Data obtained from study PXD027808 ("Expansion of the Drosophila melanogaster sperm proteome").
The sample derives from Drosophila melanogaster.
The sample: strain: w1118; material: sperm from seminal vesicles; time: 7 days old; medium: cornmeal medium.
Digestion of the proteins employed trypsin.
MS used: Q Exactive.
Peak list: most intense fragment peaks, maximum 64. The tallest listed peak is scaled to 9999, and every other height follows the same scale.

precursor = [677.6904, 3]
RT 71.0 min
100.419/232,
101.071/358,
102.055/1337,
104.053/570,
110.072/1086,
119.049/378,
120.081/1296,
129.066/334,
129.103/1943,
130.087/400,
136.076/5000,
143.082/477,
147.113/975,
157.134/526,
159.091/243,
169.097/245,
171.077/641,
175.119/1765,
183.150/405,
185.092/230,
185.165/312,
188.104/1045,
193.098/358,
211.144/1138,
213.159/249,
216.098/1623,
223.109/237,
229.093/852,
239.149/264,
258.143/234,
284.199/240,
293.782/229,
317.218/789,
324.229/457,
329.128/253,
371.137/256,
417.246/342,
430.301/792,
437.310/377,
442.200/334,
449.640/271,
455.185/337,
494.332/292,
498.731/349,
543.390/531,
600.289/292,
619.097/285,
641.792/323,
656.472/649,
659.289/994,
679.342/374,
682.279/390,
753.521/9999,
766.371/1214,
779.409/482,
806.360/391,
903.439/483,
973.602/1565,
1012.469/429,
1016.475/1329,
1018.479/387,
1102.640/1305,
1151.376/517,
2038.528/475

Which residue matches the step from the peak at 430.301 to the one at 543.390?
The distance between the peaks is 113.089, which fits the residue mass of leucine or isoleucine (L/I), 113.084.

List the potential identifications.
* NTMKPNNEEGYPLLLGLK (confident)

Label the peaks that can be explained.
  102.055 E immonium
  104.053 M immonium
  129.103 y1-H2O
  130.087 y1-NH3
  136.076 Y immonium
  147.113 y1
  183.150 internal-PL-CO
  188.104 a2
  211.144 internal-PL
  216.098 b2
  229.093 internal-NN
  284.199 internal-LLG
  317.218 y3
  324.229 internal-PLL
  329.128 b3-H2O
  430.301 y4
  437.310 internal-PLLL
  455.185 internal-PNNE
  494.332 internal-PLLLG
  543.390 y5
  656.472 y6
  753.521 y7
  973.602 y9
  1102.640 y10

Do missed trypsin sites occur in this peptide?
None present.

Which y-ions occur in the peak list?
y1, y3, y4, y5, y6, y7, y9 and y10.

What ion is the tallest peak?
m/z 753.521, ion y7, the last 7 residues (PLLLGLK), charge 1+.

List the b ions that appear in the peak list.
b2.